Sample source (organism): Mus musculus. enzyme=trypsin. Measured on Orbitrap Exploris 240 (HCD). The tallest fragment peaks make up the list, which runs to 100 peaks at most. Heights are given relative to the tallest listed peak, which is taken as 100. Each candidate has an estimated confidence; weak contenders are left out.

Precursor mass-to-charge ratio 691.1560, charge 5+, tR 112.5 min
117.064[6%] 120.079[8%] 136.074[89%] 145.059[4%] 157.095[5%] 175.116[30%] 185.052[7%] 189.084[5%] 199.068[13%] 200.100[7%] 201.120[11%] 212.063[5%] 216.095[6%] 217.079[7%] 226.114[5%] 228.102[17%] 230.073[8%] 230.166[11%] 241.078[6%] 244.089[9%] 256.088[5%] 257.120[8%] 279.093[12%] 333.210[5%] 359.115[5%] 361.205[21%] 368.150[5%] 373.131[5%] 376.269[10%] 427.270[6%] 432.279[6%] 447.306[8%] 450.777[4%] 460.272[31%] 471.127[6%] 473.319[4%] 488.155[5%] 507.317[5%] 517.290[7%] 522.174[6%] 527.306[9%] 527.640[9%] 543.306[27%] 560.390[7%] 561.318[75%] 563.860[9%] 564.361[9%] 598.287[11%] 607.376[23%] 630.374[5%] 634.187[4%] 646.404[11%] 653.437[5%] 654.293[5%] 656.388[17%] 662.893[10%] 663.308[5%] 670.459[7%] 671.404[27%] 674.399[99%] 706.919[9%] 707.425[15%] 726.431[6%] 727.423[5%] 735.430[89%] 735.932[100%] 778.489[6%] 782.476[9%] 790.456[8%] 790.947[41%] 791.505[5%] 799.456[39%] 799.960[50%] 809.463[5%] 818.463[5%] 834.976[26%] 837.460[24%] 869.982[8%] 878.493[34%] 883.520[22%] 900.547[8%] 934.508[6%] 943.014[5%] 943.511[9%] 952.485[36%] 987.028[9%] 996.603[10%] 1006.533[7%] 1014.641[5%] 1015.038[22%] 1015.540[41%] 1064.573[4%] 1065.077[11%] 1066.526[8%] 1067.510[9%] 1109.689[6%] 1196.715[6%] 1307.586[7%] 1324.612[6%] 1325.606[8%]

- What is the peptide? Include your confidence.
  [TMT6plex]-MVTLYDNEEVGSESAQGAQSLLTELILRR [99%]

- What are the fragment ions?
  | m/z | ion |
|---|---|
| 117.064 | internal-GS-28 |
| 136.074 | Y immonium |
| 145.059 | internal-GS |
| 157.095 | internal-VG |
| 175.116 | y1 |
| 189.084 | internal-SE-28 |
| 199.068 | internal-SE-18 |
| 200.100 | internal-AQ |
| 201.120 | internal-VT |
| 216.095 | internal-QS |
| 217.079 | internal-SE |
| 230.073 | internal-DN |
| 230.166 | whole tag |
| 244.089 | internal-NE |
| 257.120 | internal-AQG |
| 279.093 | internal-YD |
| 333.210 | a1 |
| 359.115 | internal-DNE |
| 361.205 | b1 |
| 373.131 | internal-NEE |
| 427.270 | y3-17 |
| 432.279 | a2 |
| 450.777 | y7^2 |
| 460.272 | b2 |
| 488.155 | internal-DNEE |
| 507.317 | y8^2 |
| 522.174 | internal-YDNE |
| 543.306 | b3-18 |
| 561.318 | b3 |
| 563.860 | y9^2 |
| 564.361 | y9^2 iso1 |
| 607.376 | y10^2 |
| 646.404 | a4 |
| 653.437 | y5-17 |
| 656.388 | b4-18 |
| 662.893 | y11-17^2 |
| 670.459 | y5 |
| 671.404 | y11^2 |
| 674.399 | b4 |
| 706.919 | y12^2 |
| 707.425 | y12^2 iso1 |
| 726.431 | y13-18^2 |
| 735.430 | y13^2 |
| 735.932 | y13^2 iso1 |
| 782.476 | y6-17 |
| 790.456 | y14-18^2 |
| 790.947 | y14-17^2 |
| 799.456 | y14^2 |
| 799.960 | y14^2 iso1 |
| 809.463 | a5 |
| 834.976 | y15^2 |
| 837.460 | b5 |
| 869.982 | y16-17^2 |
| 878.493 | y16^2 |
| 883.520 | y7-17 |
| 900.547 | y7 |
| 934.508 | y17-17^2 |
| 943.014 | y17^2 |
| 943.511 | y17^2 iso1 |
| 952.485 | b6 |
| 996.603 | y8-17 |
| 1006.533 | y19-17^2 |
| 1015.038 | y19^2 |
| 1015.540 | y19^2 iso1 |
| 1064.573 | y20^2 |
| 1065.077 | y20^2 iso1 |
| 1066.526 | b7 |
| 1109.689 | y9-17 |
| 1196.715 | y10-17 |
| 1307.586 | b9-17 |
| 1324.612 | b9 |
| 1325.606 | b9 iso1 |

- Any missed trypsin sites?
  After R28; 1 in total.

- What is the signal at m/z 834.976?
  m/z 834.976 = y15^2; the last 15 residues (AQGAQSLLTELILRR), charge 2+.

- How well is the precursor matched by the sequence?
  The error is -12.5 ppm, given a calculated m/z of 691.1646.

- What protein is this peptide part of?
  Aspartyl aminopeptidase (Dnpep, Q9Z2W0), residues 292 to 320 (other genes whose proteins hold it: 1).